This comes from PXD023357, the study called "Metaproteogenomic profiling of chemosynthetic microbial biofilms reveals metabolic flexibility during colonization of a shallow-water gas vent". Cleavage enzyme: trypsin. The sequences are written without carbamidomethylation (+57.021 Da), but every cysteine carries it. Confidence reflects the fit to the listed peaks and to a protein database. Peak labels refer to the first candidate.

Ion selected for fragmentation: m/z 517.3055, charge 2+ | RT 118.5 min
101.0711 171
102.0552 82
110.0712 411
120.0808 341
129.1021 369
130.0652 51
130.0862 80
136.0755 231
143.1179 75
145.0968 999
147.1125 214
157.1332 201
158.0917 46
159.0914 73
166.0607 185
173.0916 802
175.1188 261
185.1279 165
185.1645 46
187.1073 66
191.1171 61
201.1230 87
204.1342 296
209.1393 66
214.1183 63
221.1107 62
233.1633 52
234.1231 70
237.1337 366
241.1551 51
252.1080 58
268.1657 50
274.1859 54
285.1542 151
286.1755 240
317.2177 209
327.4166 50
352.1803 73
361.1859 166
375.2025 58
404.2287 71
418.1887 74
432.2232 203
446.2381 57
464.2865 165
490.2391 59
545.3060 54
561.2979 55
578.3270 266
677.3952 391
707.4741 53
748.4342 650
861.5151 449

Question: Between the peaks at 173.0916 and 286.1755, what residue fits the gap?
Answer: The observed gap, 113.0839, agrees with the residue mass of leucine or isoleucine (L/I), 113.0841.

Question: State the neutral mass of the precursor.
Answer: 1032.596 Da [(m/z − 1.00728) × 2].

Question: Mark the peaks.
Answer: F immonium 120.0808 | y1-H2O+ 129.1021 | y1-NH3+ 130.0862 | a2+ 145.0968 | y1+ 147.1125 | internal-AL-CO 157.1332 | b2+ 173.0916 | internal-AL 185.1279 | y2-NH3+ 187.1073 | y2+ 204.1342 | internal-VN 214.1183 | b3-H2O+ 268.1657 | internal-AVN 285.1542 | b3+ 286.1755 | y3+ 317.2177 | internal-VNF 361.1859 | internal-NFL 375.2025 | internal-AVNF 432.2232 | y4+ 464.2865 | y5-NH3+ 561.2979 | y5+ 578.3270 | y6+ 677.3952 | y7+ 748.4342 | y8+ 861.5151

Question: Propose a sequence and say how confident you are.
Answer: {"TALAVNFLGK": "very high"}

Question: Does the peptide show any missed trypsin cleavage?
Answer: Missed sites: 0.

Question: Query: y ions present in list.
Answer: y1, y2, y3, y4, y5, y6, y7 and y8.

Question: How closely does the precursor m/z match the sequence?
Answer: Using the theoretical m/z of 517.3057, one obtains an error of -0.3 ppm.